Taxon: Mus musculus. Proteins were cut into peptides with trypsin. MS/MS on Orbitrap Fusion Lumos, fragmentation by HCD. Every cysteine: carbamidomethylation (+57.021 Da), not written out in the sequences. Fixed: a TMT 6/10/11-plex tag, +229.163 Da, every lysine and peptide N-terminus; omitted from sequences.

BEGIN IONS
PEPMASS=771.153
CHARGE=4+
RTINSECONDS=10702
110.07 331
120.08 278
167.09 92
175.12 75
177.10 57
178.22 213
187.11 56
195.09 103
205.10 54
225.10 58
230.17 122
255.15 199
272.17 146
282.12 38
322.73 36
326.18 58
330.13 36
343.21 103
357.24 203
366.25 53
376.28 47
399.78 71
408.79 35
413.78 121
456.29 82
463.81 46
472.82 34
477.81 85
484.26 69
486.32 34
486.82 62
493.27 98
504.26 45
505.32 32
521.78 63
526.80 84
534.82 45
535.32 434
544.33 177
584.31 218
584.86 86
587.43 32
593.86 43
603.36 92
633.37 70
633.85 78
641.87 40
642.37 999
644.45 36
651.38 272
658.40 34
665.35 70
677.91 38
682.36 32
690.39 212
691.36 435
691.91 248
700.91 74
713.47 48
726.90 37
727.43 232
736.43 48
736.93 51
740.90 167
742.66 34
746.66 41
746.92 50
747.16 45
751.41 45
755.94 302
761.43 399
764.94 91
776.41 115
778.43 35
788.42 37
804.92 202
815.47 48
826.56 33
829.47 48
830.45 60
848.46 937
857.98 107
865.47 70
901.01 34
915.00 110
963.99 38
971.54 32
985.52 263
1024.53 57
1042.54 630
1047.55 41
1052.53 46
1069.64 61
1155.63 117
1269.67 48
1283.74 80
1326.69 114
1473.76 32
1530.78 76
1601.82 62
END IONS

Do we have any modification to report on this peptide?
Yes, it has phosphorylation on S3.

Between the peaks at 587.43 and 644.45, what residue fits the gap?
The separation is 57.02, consistent with glycine (G) at residue mass 57.02.

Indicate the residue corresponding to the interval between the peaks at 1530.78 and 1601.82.
The peaks are 71.04 apart, matching alanine (A) with residue mass 71.04.

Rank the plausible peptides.
KGS[Phospho]LQDVDVAGFGNLGHSASFLAPR, 0.99

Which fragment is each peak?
[(642.37, "b8-H3PO4²⁺"), (848.46, "y8"), (1042.54, "y10"), (691.36, "b8²⁺"), (535.32, "b6-H3PO4²⁺"), (761.43, "y7"), (110.07, "imm H"), (755.94, "b11-H3PO4²⁺"), (120.08, "imm F"), (985.52, "y9"), (691.91, "b9-H3PO4²⁺"), (727.43, "b10-H3PO4²⁺"), (584.31, "b6²⁺"), (690.39, "y6"), (357.24, "b3-H3PO4²⁺"), (804.92, "b11²⁺"), (255.15, "y2-NH3"), (740.90, "b9²⁺"), (272.17, "y2"), (230.17, "whole tag"), (413.78, "b4-H3PO4²⁺"), (1155.63, "y11"), (776.41, "b10²⁺"), (1326.69, "y13"), (915.00, "b14-H3PO4²⁺"), (857.98, "b13-H3PO4²⁺"), (343.21, "y3"), (195.09, "GH internal"), (493.27, "y9²⁺"), (167.09, "GH-CO internal"), (603.36, "y5"), (584.86, "b7-H3PO4²⁺"), (477.81, "b5-H3PO4²⁺"), (526.80, "b5²⁺"), (456.29, "y4"), (1283.74, "b8-H3PO4"), (633.85, "b7²⁺"), (1530.78, "y15"), (175.12, "y1"), (484.26, "y9-H2O²⁺"), (521.78, "y10²⁺"), (1601.82, "y16"), (1069.64, "b6-H3PO4"), (830.45, "y8-H2O"), (225.10, "HS internal"), (326.18, "y3-NH3"), (177.10, "GF-CO internal"), (1024.53, "y10-H2O"), (205.10, "GF internal"), (746.92, "parent-H3PO4⁴⁺ 13C"), (829.47, "b12-H3PO4²⁺"), (713.47, "b3-H3PO4"), (1269.67, "y12"), (747.16, "parent-H3PO4⁴⁺ 13C2"), (746.66, "parent-H3PO4⁴⁺"), (963.99, "b14²⁺"), (282.12, "GHS internal"), (322.73, "b2²⁺"), (330.13, "DVD internal"), (644.45, "b2"), (826.56, "b4-H3PO4"), (971.54, "b15-H3PO4²⁺"), (587.43, "b1"), (682.36, "b8-H2O²⁺"), (1473.76, "y14")]
Probably mixed in: SLVEASSSGVSVLSLCEK (3+), giving y1 376.28, y2 505.32, b4 658.40, y3 665.35, y4 778.43, y5 865.47, b9 1047.55